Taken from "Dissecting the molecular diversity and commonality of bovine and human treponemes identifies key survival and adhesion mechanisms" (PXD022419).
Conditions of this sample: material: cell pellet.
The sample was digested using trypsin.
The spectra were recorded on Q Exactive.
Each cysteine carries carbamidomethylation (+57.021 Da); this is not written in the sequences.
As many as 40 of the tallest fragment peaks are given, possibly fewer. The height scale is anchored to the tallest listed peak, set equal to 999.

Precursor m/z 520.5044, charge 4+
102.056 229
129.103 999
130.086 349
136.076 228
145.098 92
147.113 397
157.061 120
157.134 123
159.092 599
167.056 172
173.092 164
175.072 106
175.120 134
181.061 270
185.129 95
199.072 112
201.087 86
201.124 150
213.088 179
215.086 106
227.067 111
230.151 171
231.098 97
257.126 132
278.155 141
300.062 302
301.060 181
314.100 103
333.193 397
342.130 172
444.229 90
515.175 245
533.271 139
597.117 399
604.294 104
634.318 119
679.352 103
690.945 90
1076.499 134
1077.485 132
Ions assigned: imm(E) (102.056), y1-H2O (129.103), y1-NH3 (130.086), y1 (147.113), imm(W) (159.092), b2-NH3 (227.067), b3-NH3 (314.100), y2 (333.193), int PDE (342.130), y3-H2O (444.229), b5-H2O (515.175), y4 (533.271), y5 (634.318), y9 (1076.499)
Peptide call: QDSSDITKKPDETTAEWK
Confidence: 0.90
Modified residues: none
Theoretical neutral mass: 2077.9804 Da
Error: +3.9 ppm
Matched intensity: 51%
Bond coverage: 5 of 17
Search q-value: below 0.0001
Neutral mass: 2077.988 Da
Residues whose order the peaks leave open: Q1-K9, P10-T13, A15-E16